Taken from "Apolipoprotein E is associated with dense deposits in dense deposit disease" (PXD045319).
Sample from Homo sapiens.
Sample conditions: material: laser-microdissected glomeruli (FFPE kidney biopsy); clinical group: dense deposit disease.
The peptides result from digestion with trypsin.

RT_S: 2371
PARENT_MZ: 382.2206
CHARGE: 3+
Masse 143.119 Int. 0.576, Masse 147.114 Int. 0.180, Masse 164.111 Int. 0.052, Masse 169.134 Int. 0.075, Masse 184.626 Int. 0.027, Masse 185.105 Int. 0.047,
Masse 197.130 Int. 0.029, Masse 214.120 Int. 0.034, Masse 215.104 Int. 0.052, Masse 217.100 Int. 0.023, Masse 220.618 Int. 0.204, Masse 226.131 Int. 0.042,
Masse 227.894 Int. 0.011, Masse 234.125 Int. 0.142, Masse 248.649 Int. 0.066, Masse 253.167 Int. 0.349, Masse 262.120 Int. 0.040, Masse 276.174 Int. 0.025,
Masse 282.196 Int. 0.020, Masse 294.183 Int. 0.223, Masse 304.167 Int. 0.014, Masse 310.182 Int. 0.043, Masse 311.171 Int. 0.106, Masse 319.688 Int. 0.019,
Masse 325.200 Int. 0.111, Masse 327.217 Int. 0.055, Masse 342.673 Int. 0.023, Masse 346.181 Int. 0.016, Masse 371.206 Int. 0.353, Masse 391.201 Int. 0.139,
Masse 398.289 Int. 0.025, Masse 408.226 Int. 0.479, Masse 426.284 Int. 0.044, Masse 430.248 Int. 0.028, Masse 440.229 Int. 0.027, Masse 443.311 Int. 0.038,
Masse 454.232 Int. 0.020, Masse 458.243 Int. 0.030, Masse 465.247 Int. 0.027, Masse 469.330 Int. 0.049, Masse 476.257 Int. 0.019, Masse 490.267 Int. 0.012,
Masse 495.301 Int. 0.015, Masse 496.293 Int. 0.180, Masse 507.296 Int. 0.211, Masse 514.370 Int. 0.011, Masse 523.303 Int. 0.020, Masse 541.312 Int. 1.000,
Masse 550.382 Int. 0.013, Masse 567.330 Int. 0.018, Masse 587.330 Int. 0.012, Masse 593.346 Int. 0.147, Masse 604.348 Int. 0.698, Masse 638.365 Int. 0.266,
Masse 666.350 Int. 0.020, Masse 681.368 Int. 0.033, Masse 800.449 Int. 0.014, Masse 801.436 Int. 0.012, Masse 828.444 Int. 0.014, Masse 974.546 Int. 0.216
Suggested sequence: [+57.0215]-LRVDPVNFK [0.90]
Molecular formula: C52H85N15O14
Monoisotopic mass: 1143.6400 Da
Precursor mass error: -0.1 ppm
Explained intensity: 75%
Cleavages seen: 8 of 8
Order not fixed by the main ion series: none
Fragment assignments: 143.119 -> a1, 147.114 -> y1, 164.111 -> b2^2, 169.134 -> int(PV-CO), 197.130 -> int(PV), 214.120 -> int(VN), 215.104 -> int(VD), 234.125 -> int(NF-CO), 262.120 -> int(NF), 276.174 -> y2-H2O, 294.183 -> y2, 311.171 -> b5-NH3^2, 319.688 -> b5^2, 327.217 -> b2, 371.206 -> int(RVD), 391.201 -> y3-NH3, 398.289 -> a3, 408.226 -> y3, 426.284 -> b3, 458.243 -> int(PVNF), 490.267 -> y4-NH3, 507.296 -> y4, 523.303 -> b4-H2O, 541.312 -> b4, 604.348 -> y5, 638.365 -> b5, 974.546 -> y8